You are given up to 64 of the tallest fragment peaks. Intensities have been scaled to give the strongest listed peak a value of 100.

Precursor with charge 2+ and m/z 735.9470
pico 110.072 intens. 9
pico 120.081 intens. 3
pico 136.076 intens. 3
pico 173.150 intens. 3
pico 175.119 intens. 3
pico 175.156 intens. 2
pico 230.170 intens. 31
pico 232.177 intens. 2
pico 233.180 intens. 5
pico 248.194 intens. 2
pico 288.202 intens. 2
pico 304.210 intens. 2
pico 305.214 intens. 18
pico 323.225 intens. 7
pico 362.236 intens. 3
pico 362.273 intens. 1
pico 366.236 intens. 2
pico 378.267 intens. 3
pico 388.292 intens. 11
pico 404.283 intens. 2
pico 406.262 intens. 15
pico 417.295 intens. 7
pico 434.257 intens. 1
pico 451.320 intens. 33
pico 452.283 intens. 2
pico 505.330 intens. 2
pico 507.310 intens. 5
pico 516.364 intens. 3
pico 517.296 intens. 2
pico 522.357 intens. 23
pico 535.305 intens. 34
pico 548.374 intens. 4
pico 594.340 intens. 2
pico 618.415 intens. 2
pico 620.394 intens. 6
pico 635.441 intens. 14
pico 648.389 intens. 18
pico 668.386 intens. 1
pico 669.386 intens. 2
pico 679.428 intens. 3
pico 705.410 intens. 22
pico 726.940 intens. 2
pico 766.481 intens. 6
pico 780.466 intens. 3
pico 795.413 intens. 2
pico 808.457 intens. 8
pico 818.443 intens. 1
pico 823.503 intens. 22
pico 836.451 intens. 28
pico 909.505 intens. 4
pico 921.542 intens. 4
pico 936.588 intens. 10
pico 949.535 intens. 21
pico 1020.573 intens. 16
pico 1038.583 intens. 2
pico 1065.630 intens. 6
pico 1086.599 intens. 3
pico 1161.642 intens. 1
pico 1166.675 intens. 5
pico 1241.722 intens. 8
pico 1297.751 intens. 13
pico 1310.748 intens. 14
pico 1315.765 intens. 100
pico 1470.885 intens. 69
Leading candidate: [TMTpro]-TEIGMLAK[TMTpro] (0.99)
Modifications: a TMTpro tag on the N-terminus and a TMTpro tag on K8
Chemical formula: C53[13C]14H117N11[15N]4O18S
Monoisotopic mass: 1469.8773 Da
Error: +1.5 ppm
Bonds covered: 7 of 7
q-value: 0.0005
Protein: GTP:AMP phosphotransferase AK3, mitochondrial (AK3, A0A9F2R087)
Taxon: Python bivittatus
Marked peaks: 451.320 y1, 522.357 y2, 635.441 y3, 766.481 y4, 823.503 y5, 936.588 y6, 1065.630 y7, 406.262 b1, 535.305 b2, 648.389 b3, 705.410 b4, 836.451 b5, 949.535 b6, 1020.573 b7, 505.330 y2-NH3, 618.415 y3-NH3, 517.296 b2-H2O, 818.443 b5-H2O, 378.267 a1, 507.310 a2, 620.394 a3, 808.457 a5, 921.542 a6, 726.940 p-H2O 2+, 1470.885 p, 305.214 cleaved tag

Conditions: The biological source of the sample is Python bivittatus. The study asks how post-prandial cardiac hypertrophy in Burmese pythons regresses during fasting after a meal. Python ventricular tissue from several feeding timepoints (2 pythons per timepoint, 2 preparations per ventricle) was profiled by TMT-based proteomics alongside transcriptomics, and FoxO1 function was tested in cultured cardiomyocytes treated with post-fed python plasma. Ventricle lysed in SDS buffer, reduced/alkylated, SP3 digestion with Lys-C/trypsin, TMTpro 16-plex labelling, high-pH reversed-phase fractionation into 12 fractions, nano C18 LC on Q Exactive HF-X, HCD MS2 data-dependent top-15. Experimental condition: material: heart ventricle tissue; mixed: pooled feeding timepoints (TMT multiplex). Digest: trypsin. Acquisition instrument: Q Exactive HF-X. The peak lists were processed by MaxQuant, which moves fragments of known charge to their 1+ m/z.